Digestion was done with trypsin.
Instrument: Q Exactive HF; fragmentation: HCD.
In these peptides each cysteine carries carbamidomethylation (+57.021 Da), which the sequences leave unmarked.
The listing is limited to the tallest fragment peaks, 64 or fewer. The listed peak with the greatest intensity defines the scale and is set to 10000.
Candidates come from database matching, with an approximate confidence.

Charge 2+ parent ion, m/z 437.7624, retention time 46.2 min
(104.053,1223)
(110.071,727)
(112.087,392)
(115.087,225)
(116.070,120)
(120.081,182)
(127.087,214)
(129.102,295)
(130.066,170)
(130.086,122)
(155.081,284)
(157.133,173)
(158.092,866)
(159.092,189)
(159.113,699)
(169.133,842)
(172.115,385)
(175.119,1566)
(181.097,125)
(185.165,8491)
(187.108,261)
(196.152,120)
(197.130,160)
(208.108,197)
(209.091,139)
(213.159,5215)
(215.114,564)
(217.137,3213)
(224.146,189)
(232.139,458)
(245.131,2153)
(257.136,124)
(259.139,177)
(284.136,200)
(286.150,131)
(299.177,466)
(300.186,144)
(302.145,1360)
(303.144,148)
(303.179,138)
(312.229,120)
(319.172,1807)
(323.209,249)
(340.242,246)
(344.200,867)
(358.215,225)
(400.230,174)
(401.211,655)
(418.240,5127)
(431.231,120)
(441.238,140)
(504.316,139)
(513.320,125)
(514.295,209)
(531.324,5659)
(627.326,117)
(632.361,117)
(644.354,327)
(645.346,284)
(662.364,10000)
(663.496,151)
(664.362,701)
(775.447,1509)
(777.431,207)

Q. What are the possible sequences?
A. VLMIVSGR [very strong]

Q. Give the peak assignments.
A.
m/z 104.053: imm. M
m/z 112.087: imm. R-NH3
m/z 158.092: y1-NH3+
m/z 159.113: int(VS-CO)
m/z 175.119: y1+
m/z 185.165: a2+
m/z 187.108: int(VS)
m/z 213.159: b2+
m/z 215.114: y2-NH3+
m/z 217.137: int(LM-CO)
m/z 232.139: y2+
m/z 245.131: int(LM)
m/z 302.145: y3-NH3+
m/z 319.172: y3+
m/z 344.200: b3+
m/z 358.215: int(LMI)
m/z 400.230: y4-H2O+
m/z 401.211: y4-NH3+
m/z 418.240: y4+
m/z 431.231: int(MIVS)
m/z 514.295: y5-NH3+
m/z 531.324: y5+
m/z 644.354: y6-H2O+
m/z 662.364: y6+
m/z 775.447: y7+

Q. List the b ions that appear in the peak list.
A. b2 and b3.